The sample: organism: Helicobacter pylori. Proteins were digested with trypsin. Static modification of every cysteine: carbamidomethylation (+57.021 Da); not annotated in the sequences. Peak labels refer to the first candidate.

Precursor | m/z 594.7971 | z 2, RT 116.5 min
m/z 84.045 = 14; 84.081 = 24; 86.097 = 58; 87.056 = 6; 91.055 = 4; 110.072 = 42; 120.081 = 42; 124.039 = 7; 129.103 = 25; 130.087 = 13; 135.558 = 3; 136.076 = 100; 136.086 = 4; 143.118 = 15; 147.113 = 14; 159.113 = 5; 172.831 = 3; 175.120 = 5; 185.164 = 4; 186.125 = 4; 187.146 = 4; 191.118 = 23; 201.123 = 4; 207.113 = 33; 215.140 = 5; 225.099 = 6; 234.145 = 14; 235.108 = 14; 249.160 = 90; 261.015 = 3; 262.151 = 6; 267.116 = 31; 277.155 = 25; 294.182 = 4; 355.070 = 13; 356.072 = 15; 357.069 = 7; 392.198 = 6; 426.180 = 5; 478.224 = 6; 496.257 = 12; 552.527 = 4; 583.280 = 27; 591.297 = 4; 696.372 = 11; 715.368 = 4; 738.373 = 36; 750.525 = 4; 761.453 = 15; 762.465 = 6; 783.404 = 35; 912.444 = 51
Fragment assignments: immonium Y (136.08), a2+ (249.16), immonium L/I (86.10), y8+ (912.44), y7+ (783.40), internal YA-CO (207.11), y5+ (583.28), b2+ (277.16), internal YA (235.11), immonium E-H2O (84.05), y4+ (496.26), y6+ (696.37), y1+ (175.12), internal SL (201.12)
Matches: {"YLESLSSYAR": "99%"}
Mods: none
Theoretical neutral mass: 1187.5823 Da
Precursor error: -2.2 ppm
Explained intensity: 52%
Backbone bonds with an ion: 6 of 9
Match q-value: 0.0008
Protein match: UvrABC system protein A (uvrA, P56474)
Observed mass: 1187.580 Da